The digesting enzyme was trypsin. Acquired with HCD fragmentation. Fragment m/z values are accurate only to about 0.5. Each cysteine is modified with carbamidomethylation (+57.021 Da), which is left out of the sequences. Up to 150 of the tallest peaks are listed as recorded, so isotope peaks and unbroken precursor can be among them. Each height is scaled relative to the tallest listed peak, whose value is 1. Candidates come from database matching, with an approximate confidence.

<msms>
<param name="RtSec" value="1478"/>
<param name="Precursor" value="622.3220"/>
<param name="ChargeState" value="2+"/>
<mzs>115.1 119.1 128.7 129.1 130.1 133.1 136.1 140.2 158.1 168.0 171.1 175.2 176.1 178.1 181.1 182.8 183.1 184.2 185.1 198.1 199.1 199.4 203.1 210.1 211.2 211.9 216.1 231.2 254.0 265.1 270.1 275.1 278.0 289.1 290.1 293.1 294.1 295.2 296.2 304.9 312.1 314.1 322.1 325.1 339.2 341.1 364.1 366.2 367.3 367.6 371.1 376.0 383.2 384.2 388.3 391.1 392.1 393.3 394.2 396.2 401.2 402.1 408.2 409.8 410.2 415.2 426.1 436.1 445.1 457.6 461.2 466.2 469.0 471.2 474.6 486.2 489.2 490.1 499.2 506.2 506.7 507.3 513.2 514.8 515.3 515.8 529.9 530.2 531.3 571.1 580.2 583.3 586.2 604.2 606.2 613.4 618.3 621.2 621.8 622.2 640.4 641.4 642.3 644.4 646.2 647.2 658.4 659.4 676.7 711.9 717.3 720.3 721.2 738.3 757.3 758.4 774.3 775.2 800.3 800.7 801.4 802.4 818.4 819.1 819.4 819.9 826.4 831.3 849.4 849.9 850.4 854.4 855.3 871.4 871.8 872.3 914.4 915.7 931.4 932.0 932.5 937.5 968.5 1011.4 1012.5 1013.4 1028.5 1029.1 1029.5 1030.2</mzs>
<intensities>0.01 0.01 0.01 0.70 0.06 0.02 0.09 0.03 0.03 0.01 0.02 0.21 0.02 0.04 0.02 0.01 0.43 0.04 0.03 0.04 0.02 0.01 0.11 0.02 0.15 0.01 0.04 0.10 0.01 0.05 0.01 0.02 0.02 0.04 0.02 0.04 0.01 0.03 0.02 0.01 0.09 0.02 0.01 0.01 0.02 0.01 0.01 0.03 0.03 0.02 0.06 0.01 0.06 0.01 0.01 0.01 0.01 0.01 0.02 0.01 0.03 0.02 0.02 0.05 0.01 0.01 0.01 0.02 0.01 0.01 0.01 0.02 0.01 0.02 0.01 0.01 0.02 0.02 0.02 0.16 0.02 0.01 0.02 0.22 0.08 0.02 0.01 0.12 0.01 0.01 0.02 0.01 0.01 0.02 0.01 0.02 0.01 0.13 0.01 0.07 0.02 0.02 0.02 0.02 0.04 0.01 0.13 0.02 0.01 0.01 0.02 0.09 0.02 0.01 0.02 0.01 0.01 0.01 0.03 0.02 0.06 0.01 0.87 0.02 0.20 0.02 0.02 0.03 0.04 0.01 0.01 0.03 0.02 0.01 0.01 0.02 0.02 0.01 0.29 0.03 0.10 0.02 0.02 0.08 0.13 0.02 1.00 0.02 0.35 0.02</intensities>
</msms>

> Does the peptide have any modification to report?
No, there is none to report.

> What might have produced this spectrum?
* SKPICQFAHR (99%)

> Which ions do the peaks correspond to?
y_1-NH3+ at 158.1 | y_1+ at 175.2 | b_2-H2O+ at 198.1 | b_2+ at 216.1 | y_2+ at 312.1 | y_3-NH3+ at 366.2 | y_3+ at 383.2 | y_3+ isotope at 384.2 | y_7++ at 466.2 | y_8++ at 514.8 | y_4+ at 530.2 | y_4+ isotope at 531.3 | y_5-NH3+ at 641.4 | y_5+ at 658.4 | y_5+ isotope at 659.4 | y_6-NH3+ at 801.4 | y_6-NH3+ isotope at 802.4 | y_6+ at 818.4 | y_7+ at 931.4 | b_8+ at 932.5 | y_8-NH3+ at 1011.4 | y_8+ at 1028.5

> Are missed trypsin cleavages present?
Count: 0.

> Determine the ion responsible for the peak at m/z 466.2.
That's y_7++ at m/z 466.2, in other words the last 7 residues (ICQFAHR), charge 2+.

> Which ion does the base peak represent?
The peak at m/z 1028.5 comes from y_8+, that is, the last 8 residues (PICQFAHR), charge 1+.

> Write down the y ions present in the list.
y1, y2, y3, y4, y5, y6, y7 and y8.